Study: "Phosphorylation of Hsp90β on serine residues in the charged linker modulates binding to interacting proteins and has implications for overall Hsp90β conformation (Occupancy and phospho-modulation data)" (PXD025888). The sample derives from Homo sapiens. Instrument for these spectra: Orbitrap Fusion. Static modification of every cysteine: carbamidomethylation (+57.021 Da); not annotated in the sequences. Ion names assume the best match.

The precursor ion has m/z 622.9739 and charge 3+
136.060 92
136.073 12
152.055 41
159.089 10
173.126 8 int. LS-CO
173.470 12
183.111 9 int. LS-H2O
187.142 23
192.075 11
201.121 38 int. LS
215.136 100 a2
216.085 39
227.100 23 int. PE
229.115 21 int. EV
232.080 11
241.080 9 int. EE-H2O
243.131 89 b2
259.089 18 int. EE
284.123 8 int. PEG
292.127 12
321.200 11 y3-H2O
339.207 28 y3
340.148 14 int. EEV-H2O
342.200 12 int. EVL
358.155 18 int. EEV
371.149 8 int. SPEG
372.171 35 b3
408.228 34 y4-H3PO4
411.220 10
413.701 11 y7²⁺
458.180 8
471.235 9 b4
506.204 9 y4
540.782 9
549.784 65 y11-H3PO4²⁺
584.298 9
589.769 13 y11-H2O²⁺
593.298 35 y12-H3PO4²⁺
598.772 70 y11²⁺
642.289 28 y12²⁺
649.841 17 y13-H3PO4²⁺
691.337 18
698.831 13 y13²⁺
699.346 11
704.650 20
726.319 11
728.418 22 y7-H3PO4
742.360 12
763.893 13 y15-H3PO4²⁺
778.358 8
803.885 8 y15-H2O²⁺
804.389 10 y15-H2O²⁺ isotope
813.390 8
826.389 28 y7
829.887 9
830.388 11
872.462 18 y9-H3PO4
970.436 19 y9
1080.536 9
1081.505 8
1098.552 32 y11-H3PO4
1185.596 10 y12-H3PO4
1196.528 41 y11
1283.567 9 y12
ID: IEEVLSPEGSPSK(+8.01)S(+79.97)PSK(+8.01)
Match confidence: 80%
Alternatives: IEEVLSPEGSPSK(+8.01)SPS(+79.97)K(+8.01) (15%)
The fragments leave the site open.
Organism: Homo sapiens
Measured neutral mass: 1865.900 Da